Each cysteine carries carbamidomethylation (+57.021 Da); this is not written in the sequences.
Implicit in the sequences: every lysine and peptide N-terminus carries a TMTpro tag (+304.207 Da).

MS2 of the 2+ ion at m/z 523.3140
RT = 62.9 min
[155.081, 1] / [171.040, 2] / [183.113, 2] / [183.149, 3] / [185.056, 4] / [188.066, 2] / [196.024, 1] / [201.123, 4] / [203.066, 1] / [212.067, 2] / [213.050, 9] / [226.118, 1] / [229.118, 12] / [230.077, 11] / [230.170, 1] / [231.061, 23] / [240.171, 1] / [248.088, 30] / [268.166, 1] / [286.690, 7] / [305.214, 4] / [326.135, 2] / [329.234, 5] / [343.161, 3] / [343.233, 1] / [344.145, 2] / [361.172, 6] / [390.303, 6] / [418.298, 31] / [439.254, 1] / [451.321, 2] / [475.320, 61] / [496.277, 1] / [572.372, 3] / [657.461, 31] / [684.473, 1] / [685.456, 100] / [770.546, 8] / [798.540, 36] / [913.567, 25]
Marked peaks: {"int. GP": 155.081, "int. LD-CO": 201.123, "int. LD": 229.118, "y2-H2O": 230.077, "y2-NH3": 231.061, "y2": 248.088, "int. GPI": 268.166, "intact tag": 305.214, "y3-H2O": 343.161, "y3-NH3": 344.145, "y3": 361.172, "a1": 390.303, "b1": 418.298, "int. PILD": 439.254, "b2": 475.320, "b3": 572.372, "a4": 657.461, "b4": 685.456, "a5": 770.546, "b5": 798.540, "b6": 913.567}
Candidates: {"IGPILDN": "confident, 99%"}
PTMs: only the fixed ones
Precursor error: -0.5 ppm
Intensity explained: 89%
Taxon: Mus musculus
Precursor neutral mass: 1044.613 Da
Termini: one end was not made by the enzyme

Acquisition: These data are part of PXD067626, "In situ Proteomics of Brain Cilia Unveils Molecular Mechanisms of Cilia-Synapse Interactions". Biological source: Mus musculus. Recorded for this sample: extract: streptavidin-enriched biotinylated proteins; fraction: fraction 4. Proteins were subjected to digestion with trypsin. Fragmentation by HCD.